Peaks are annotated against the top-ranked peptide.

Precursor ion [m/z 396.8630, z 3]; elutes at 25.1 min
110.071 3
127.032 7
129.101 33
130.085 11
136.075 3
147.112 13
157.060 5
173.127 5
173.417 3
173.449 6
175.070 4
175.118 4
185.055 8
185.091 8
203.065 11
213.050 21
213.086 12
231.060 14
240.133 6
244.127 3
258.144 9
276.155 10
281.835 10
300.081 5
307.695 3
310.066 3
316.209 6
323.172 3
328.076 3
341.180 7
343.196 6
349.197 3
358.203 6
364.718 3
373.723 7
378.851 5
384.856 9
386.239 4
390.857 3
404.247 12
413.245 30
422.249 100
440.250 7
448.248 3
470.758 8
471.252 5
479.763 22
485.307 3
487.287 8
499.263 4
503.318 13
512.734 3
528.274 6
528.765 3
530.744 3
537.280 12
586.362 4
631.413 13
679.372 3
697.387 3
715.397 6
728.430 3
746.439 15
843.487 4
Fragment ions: 147.112 y1, 276.155 y2, 404.247 y3, 503.318 y4, 631.413 y5, 316.209 y5++, 746.439 y6, 373.723 y6++, 843.487 y7, 422.249 y7++, 281.835 y7+++, 479.763 y8++, 537.280 y9++, 231.060 b2, 129.101 y1-H2O, 130.085 y1-NH3, 258.144 y2-H2O, 386.239 y3-H2O, 485.307 y4-H2O, 307.695 y5-NH3++, 728.430 y6-H2O, 364.718 y6-H2O++, 413.245 y7-H2O++, 470.758 y8-H2O++, 471.252 y8-NH3++, 528.274 y9-H2O++, 528.765 y9-NH3++, 213.050 b2-H2O, 328.076 b3-H2O, 512.734 b9-H2O++, 203.065 a2, 390.857 prec-H2O+++, 185.091 internal-DP-CO, 213.086 internal-DP, 244.127 internal-DK, 341.180 internal-PDK, 343.196 internal-DKV, 440.250 internal-PDKV, 697.387 internal-PDKVKE
Hits:
1. (fo)-SDDPDKVKEK	0.55
2. S(fo)DDPDKVKEK	0.35
Precursor neutral mass: 1187.567 Da

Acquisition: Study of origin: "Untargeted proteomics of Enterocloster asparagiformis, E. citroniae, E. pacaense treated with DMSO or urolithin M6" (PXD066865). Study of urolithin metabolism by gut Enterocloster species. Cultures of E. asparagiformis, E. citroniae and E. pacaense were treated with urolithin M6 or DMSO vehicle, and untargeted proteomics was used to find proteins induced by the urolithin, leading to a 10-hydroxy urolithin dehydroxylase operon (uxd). Conditions of this sample: material: cell lysate; treatment: vehicle (DMSO); time: 4 h. Protease for the digest: trypsin. Acquisition instrument: Orbitrap Fusion.